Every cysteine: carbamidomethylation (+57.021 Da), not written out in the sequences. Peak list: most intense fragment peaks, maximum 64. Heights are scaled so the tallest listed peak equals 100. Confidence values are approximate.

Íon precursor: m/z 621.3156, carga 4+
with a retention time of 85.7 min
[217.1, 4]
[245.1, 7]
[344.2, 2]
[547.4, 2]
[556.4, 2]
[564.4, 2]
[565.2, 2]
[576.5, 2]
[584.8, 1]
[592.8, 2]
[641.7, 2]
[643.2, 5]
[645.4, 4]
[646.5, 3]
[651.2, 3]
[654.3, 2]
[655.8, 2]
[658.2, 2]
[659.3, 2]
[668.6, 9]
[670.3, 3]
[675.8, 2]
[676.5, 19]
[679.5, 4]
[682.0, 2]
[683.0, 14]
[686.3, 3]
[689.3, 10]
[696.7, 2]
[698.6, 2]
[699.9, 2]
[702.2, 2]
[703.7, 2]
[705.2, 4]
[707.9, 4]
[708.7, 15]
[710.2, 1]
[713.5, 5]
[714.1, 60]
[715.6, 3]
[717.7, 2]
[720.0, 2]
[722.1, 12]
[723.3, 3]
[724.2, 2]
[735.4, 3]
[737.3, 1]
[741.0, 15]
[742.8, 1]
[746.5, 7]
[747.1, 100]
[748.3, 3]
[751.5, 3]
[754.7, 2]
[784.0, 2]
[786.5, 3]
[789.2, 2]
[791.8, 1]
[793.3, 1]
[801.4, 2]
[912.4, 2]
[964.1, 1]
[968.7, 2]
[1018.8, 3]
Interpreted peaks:
714.1,y19+++
245.1,b2
746.5,b13++
217.1,a2
670.3,b6
735.4,y7-H2O
786.5,y14++
344.2,b3
654.3,y12++
556.4,b5
What it could be:
#1 DEVLVNIKYTGVCHTDLHALQG 90%
Precursor error: +0.4 ppm
Backbone bonds with an ion: 7 of 21
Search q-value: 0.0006
From protein: Alcohol dehydrogenase (adh1, P00332)
Location: 34-55
Observed mass: 2481.233 Da
Order not shown by the fragments: D1-E2, L4-V5, I7-K8, Y9-T10, G11-C13, H14-G22

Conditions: The sample derives from Schizosaccharomyces pombe OY26. Experimental condition: strain: oy26; material: whole cell lysate; extract: in-gel digest with AspN. The peptides result from digestion with Asp-N. Instrument: LTQ Orbitrap Elite (fragmentation by CID). Fragment masses are of low resolution, good to about 0.5 m/z.